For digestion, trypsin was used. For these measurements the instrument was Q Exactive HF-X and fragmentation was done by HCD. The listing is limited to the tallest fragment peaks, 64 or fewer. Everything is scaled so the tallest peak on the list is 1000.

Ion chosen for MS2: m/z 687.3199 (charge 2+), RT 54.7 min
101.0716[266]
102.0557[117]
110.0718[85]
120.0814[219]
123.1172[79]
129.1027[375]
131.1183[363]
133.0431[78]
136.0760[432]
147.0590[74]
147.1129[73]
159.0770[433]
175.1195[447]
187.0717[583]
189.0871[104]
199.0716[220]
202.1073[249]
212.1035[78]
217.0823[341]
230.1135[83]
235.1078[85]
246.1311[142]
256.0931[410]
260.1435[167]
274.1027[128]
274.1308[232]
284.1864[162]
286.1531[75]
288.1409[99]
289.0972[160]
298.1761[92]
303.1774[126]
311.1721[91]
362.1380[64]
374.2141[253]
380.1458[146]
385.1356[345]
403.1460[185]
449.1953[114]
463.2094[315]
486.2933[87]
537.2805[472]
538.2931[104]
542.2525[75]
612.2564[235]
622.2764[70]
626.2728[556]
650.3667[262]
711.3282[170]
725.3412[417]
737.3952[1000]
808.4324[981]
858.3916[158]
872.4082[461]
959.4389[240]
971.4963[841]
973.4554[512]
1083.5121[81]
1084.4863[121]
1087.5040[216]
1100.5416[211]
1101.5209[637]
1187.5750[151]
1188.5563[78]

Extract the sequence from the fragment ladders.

The precursor ion at m/z 687.3199 carries charge 2+, so its neutral mass is 1372.625 Da.

y ladder, read from the C-terminal end, beginning with water plus a proton (19.018):
y1 175.1195: +156.1017 = R
y2 303.1774: +128.0579 = Q
y3 374.2141: +71.0367 = A
y4 537.2805: +163.0664 = Y
y5 650.3667: +113.0862 = L/I
y6 737.3952: +87.0285 = S
y7 808.4324: +71.0372 = A
y8 971.4963: +163.0639 = Y
y9 1100.5416: +129.0453 = E
y10 1187.5750: +87.0334 = S
From the end of the y ladder to the whole peptide (MH+): 186.06 = a gap (could be A + D, or E + G, in either order)

Reading from the N-terminal end, the b series starts at a proton (1.007):
b(n) 187.0717: +186.0644 = a gap (could be W, or A + D, or E + G, in either order)
b(n) 274.1027: +87.0310 = S
b(n) 403.1460: +129.0433 = E

That gives <186.0644>SEYASLYAQR; these steps do not settle the rest. Read L as L or I.

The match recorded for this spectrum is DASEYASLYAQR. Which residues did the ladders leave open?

DA accounts for the 186.0644 gap (calc. 186.064).
Whole peptide: calculated 1372.626 Da, measured 1372.625.

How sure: 99%
Marked peaks:
m/z 101.0716: imm(Q)
m/z 102.0557: imm(E)
m/z 136.0760: imm(Y)
m/z 159.0770: a2
m/z 175.1195: y1
m/z 187.0717: b2
m/z 189.0871: SE-CO internal
m/z 199.0716: SE-H2O internal
m/z 217.0823: SE internal
m/z 235.1078: YA internal
m/z 256.0931: b3-H2O
m/z 274.1027: b3
m/z 286.1531: y2-NH3
m/z 303.1774: y2
m/z 362.1380: SEY-H2O internal
m/z 374.2141: y3
m/z 380.1458: SEY internal
m/z 385.1356: b4-H2O
m/z 403.1460: b4
m/z 537.2805: y4
m/z 542.2525: y9-NH3(2+)
m/z 650.3667: y5
m/z 737.3952: y6
m/z 808.4324: y7
m/z 971.4963: y8
m/z 1083.5121: y9-NH3
m/z 1100.5416: y9
m/z 1187.5750: y10